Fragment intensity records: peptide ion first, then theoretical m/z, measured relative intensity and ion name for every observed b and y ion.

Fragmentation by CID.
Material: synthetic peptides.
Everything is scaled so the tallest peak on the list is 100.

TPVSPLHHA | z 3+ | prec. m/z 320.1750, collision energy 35
* 114.061: 1 [y2²⁺]
* 182.590: 1 [y3²⁺]
* 199.108: 7 [b2]
* 227.114: 2 [y2]
* 239.132: 1 [y4²⁺]
* 287.658: 24 [y5²⁺]
* 298.176: 2 [b3]
* 331.174: 12 [y6²⁺]
* 364.173: 17 [y3]
* 380.709: 27 [y7²⁺]
* 385.208: 5 [b4]
* 429.235: 100 [y8²⁺]
* 435.235: 5 [b8²⁺]
* 477.257: 2 [y4]
* 482.261: 4 [b5]
* 574.310: 9 [y5]
* 595.345: 1 [b6]
* 661.342: 3 [y6]
* 732.404: 1 [b7]
* 760.410: 1 [y7]

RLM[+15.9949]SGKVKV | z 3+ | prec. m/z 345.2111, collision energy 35
* 118.086: 7 [y1]
* 209.118: 7 [b3²⁺]
* 237.176: 1 [y4²⁺]
* 246.181: 4 [y2]
* 252.634: 1 [b4²⁺]
* 265.687: 3 [y5²⁺]
* 270.192: 6 [b2]
* 281.144: 1 [b5²⁺]
* 309.203: 4 [y6²⁺]
* 345.192: 1 [b6²⁺]
* 345.250: 1 [y3]
* 382.720: 1 [y7²⁺]
* 394.726: 9 [b7²⁺]
* 417.228: 5 [b3]
* 439.262: 1 [y8²⁺]
* 458.773: 100 [b8²⁺]
* 473.345: 3 [y4]
* 504.260: 1 [b4]
* 530.366: 2 [y5]
* 561.281: 4 [b5]
* 617.398: 4 [y6]
* 689.376: 3 [b6]
* 764.433: 1 [y7]
* 788.445: 4 [b7]

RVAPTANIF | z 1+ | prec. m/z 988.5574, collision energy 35
* 327.214: 17 [b3]
* 424.267: 3 [b4]
* 464.250: 9 [y4]
* 525.314: 17 [b5]
* 565.298: 2 [y5]
* 596.352: 37 [b6]
* 662.351: 43 [y6]
* 710.394: 96 [b7]
* 733.388: 25 [y7]
* 823.478: 100 [b8]
* 832.456: 2 [y8]

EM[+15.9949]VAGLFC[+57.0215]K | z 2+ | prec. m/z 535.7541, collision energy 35
* 277.085: 5 [b2]
* 284.152: 1 [y4²⁺]
* 307.143: 15 [y2]
* 348.181: 1 [y6²⁺]
* 376.154: 5 [b3]
* 397.715: 4 [y7²⁺]
* 447.191: 3 [b4]
* 454.212: 81 [y3]
* 471.233: 1 [y8²⁺]
* 504.212: 1 [b5]
* 567.296: 21 [y4]
* 617.296: 3 [b6]
* 624.317: 100 [y5]
* 695.354: 59 [y6]
* 764.365: 2 [b7]
* 794.423: 35 [y7]
* 924.395: 3 [b8]
* 941.458: 1 [y8]

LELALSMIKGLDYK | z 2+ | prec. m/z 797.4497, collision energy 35
* 243.134: 7 [b2]
* 310.176: 51 [y2]
* 356.218: 11 [b3]
* 425.203: 13 [y3]
* 427.255: 13 [b4]
* 484.268: 1 [y8²⁺]
* 500.299: 1 [b9²⁺]
* 527.784: 2 [y9²⁺]
* 538.287: 4 [y4]
* 540.339: 6 [b5]
* 584.326: 5 [y10²⁺]
* 585.352: 1 [b11²⁺]
* 595.309: 41 [y5]
* 619.844: 13 [y11²⁺]
* 627.371: 13 [b6]
* 676.386: 40 [y12²⁺]
* 723.404: 27 [y6]
* 724.397: 8 [b13²⁺]
* 758.412: 16 [b7]
* 836.488: 21 [y7]
* 871.496: 10 [b8]
* 967.528: 25 [y8]
* 999.591: 2 [b9]
* 1054.560: 75 [y9]
* 1056.612: 6 [b10]
* 1167.644: 32 [y10]
* 1169.696: 13 [b11]
* 1238.681: 16 [y11]
* 1284.723: 100 [b12]
* 1351.765: 8 [y12]
* 1447.786: 6 [b13]
* 1480.808: 1 [y13]

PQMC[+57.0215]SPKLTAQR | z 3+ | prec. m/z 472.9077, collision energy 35
* 152.092: 1 [y2²⁺]
* 175.119: 6 [y1]
* 187.611: 1 [y3²⁺]
* 226.119: 19 [b2]
* 238.135: 1 [y4²⁺]
* 294.677: 2 [y5²⁺]
* 303.178: 2 [y2]
* 357.159: 4 [b3]
* 358.724: 2 [y6²⁺]
* 374.215: 7 [y3]
* 407.251: 4 [y7²⁺]
* 415.188: 3 [b7²⁺]
* 450.767: 9 [y8²⁺]
* 475.262: 1 [y4]
* 517.190: 2 [b4]
* 522.254: 2 [b9²⁺]
* 530.782: 14 [y9²⁺]
* 557.773: 3 [b10²⁺]
* 588.346: 23 [y5]
* 596.302: 100 [y10²⁺]
* 604.222: 6 [b5]
* 660.332: 44 [y11²⁺]
* 701.275: 3 [b6]
* 716.441: 2 [y6]
* 813.494: 4 [y7]
* 829.370: 3 [b7]
* 900.526: 1 [y8]
* 942.454: 1 [b8]
* 1043.501: 1 [b9]
* 1060.557: 1 [y9]
* 1114.538: 1 [b10]

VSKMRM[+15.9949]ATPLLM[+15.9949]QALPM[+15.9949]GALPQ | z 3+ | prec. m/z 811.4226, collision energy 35
* 244.129: 5 [y2]
* 315.203: 1 [b3]
* 357.213: 1 [y3]
* 375.193: 1 [b6²⁺]
* 410.712: 1 [b7²⁺]
* 428.250: 1 [y4]
* 446.243: 1 [b4]
* 461.236: 1 [b8²⁺]
* 485.272: 1 [y5]
* 509.762: 1 [b9²⁺]
* 566.304: 1 [b10²⁺]
* 602.344: 1 [b5]
* 622.846: 1 [b11²⁺]
* 696.364: 1 [b12²⁺]
* 729.360: 4 [y7]
* 749.380: 1 [b6]
* 760.393: 1 [b13²⁺]
* 795.912: 3 [b14²⁺]
* 820.417: 1 [b7]
* 842.444: 1 [y8]
* 852.454: 6 [b15²⁺]
* 900.980: 1 [b16²⁺]
* 913.481: 1 [y9]
* 921.464: 1 [b8]
* 974.498: 1 [b17²⁺]
* 994.012: 2 [y18²⁺]
* 1003.009: 1 [b18²⁺]
* 1018.517: 1 [b9]
* 1038.527: 7 [b19²⁺]
* 1041.540: 1 [y10]
* 1059.533: 1 [y19²⁺]
* 1095.069: 100 [b20²⁺]
* 1123.580: 1 [y20²⁺]
* 1131.601: 1 [b10]
* 1143.596: 3 [b21²⁺]
* 1167.096: 1 [y21²⁺]
* 1188.575: 1 [y11]
* 1301.659: 1 [y12]
* 1511.796: 1 [y14]
* 1590.816: 1 [b14]
* 1612.844: 1 [y15]
* 1703.901: 1 [b15]

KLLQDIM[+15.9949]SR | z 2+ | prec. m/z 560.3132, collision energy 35
* 175.119: 4 [y1]
* 242.168: 11 [b4²⁺]
* 242.186: 11 [b2]
* 262.151: 6 [y2]
* 355.270: 12 [b3]
* 356.224: 2 [b6²⁺]
* 383.182: 3 [y6²⁺]
* 409.186: 12 [y3]
* 429.741: 1 [b7²⁺]
* 439.724: 6 [y7²⁺]
* 473.257: 1 [b8²⁺]
* 483.329: 4 [b4]
* 496.266: 5 [y8²⁺]
* 522.270: 54 [y4]
* 598.356: 33 [b5]
* 637.297: 48 [y5]
* 711.440: 4 [b6]
* 765.356: 58 [y6]
* 858.475: 5 [b7]
* 878.440: 100 [y7]
* 945.507: 4 [b8]
* 991.524: 67 [y8]

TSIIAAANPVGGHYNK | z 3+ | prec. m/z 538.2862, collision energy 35
* 189.087: 6 [b2]
* 212.613: 1 [y3²⁺]
* 261.156: 1 [y2]
* 281.143: 1 [y4²⁺]
* 302.171: 16 [b3]
* 338.164: 1 [y6²⁺]
* 387.698: 7 [y7²⁺]
* 415.255: 18 [b4]
* 424.219: 2 [y3]
* 436.225: 6 [y8²⁺]
* 486.292: 10 [b5]
* 493.246: 14 [y9²⁺]
* 528.765: 21 [y10²⁺]
* 557.329: 5 [b6]
* 561.278: 1 [y4]
* 564.283: 43 [y11²⁺]
* 599.802: 100 [y12²⁺]
* 618.299: 1 [y5]
* 628.366: 2 [b7]
* 656.344: 96 [y13²⁺]
* 675.321: 5 [y6]
* 712.886: 58 [y14²⁺]
* 733.873: 2 [b15²⁺]
* 742.409: 1 [b8]
* 756.402: 5 [y15²⁺]
* 774.389: 1 [y7]
* 839.462: 1 [b9]
* 871.442: 4 [y8]
* 938.531: 1 [b10]
* 985.485: 1 [y9]
* 995.552: 1 [b11]
* 1052.573: 1 [b12]
* 1056.522: 1 [y10]
* 1127.559: 1 [y11]
* 1189.632: 1 [b13]
* 1198.596: 1 [y12]

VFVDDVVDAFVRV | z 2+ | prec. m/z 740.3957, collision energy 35
* 247.144: 6 [b2]
* 274.187: 13 [y2]
* 346.213: 5 [b3]
* 373.256: 9 [y3]
* 403.232: 2 [y7²⁺]
* 461.239: 4 [b4]
* 510.280: 3 [y9²⁺]
* 520.324: 22 [y4]
* 567.793: 2 [y10²⁺]
* 576.266: 13 [b5]
* 591.361: 17 [y5]
* 617.327: 6 [y11²⁺]
* 675.335: 27 [b6]
* 681.856: 100 [b12²⁺]
* 690.862: 21 [y12²⁺]
* 706.388: 29 [y6]
* 774.403: 15 [b7]
* 805.457: 39 [y7]
* 889.430: 9 [b8]
* 904.525: 7 [y8]
* 960.467: 14 [b9]
* 1019.552: 8 [y9]
* 1107.536: 11 [b10]
* 1134.579: 20 [y10]
* 1206.604: 13 [b11]
* 1233.647: 18 [y11]
* 1362.705: 1 [b12]
* 1380.716: 1 [y12]

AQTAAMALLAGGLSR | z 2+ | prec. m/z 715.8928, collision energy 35
* 262.151: 6 [y2]
* 301.151: 1 [b3]
* 337.203: 1 [y7²⁺]
* 372.188: 1 [b4]
* 375.235: 7 [y3]
* 429.264: 1 [y9²⁺]
* 432.257: 30 [y4]
* 443.225: 3 [b5]
* 489.278: 100 [y5]
* 494.784: 1 [y10²⁺]
* 530.303: 1 [y11²⁺]
* 560.315: 60 [y6]
* 565.821: 1 [y12²⁺]
* 574.265: 7 [b6]
* 616.345: 4 [y13²⁺]
* 645.302: 9 [b7]
* 673.399: 34 [y7]
* 680.374: 3 [y14²⁺]
* 758.387: 18 [b8]
* 786.483: 20 [y8]
* 857.520: 20 [y9]
* 871.471: 37 [b9]
* 942.508: 61 [b10]
* 988.561: 14 [y10]
* 999.529: 23 [b11]
* 1056.551: 8 [b12]
* 1059.598: 10 [y11]
* 1130.635: 6 [y12]
* 1169.635: 14 [b13]
* 1231.683: 9 [y13]
* 1256.667: 11 [b14]

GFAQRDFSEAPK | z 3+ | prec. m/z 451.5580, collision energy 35
* 147.113: 1 [y1]
* 205.097: 11 [b2]
* 244.166: 1 [y2]
* 276.134: 3 [b3]
* 280.651: 1 [b5²⁺]
* 315.203: 2 [y3]
* 338.164: 1 [b6²⁺]
* 339.676: 1 [y6²⁺]
* 404.193: 1 [b4]
* 411.698: 3 [b7²⁺]
* 444.245: 2 [y4]
* 455.214: 2 [b8²⁺]
* 475.241: 5 [y8²⁺]
* 519.736: 1 [b9²⁺]
* 531.277: 9 [y5]
* 539.270: 8 [y9²⁺]
* 555.254: 3 [b10²⁺]
* 560.294: 1 [b5]
* 574.788: 100 [y10²⁺]
* 648.323: 1 [y11²⁺]
* 675.321: 1 [b6]
* 678.346: 1 [y6]
* 793.373: 1 [y7]
* 822.389: 1 [b7]
* 909.421: 1 [b8]
* 1109.501: 1 [b10]

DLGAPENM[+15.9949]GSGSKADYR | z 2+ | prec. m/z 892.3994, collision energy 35
* 286.140: 4 [b3]
* 338.182: 78 [y2]
* 357.177: 3 [b4]
* 442.217: 1 [y8²⁺]
* 453.209: 4 [y3]
* 454.230: 1 [b5]
* 470.728: 1 [y9²⁺]
* 524.246: 7 [y4]
* 544.245: 1 [y10²⁺]
* 583.272: 3 [b6]
* 601.267: 4 [y11²⁺]
* 630.780: 2 [b13²⁺]
* 652.341: 5 [y5]
* 665.788: 1 [y12²⁺]
* 666.298: 1 [b14²⁺]
* 697.315: 1 [b7]
* 714.315: 100 [y13²⁺]
* 723.812: 1 [b15²⁺]
* 739.373: 4 [y6]
* 749.833: 13 [y14²⁺]
* 778.344: 32 [y15²⁺]
* 796.395: 7 [y7]
* 834.886: 67 [y16²⁺]
* 844.351: 4 [b8]
* 883.427: 47 [y8]
* 901.372: 1 [b9]
* 940.448: 16 [y9]
* 988.404: 2 [b10]
* 1045.426: 1 [b11]
* 1087.484: 6 [y10]
* 1132.458: 1 [b12]
* 1201.527: 16 [y11]
* 1260.552: 2 [b13]
* 1330.569: 3 [y12]
* 1331.590: 13 [b14]
* 1427.622: 30 [y13]
* 1446.617: 88 [b15]
* 1498.659: 1 [y14]
* 1555.681: 1 [y15]
* 1609.680: 3 [b16]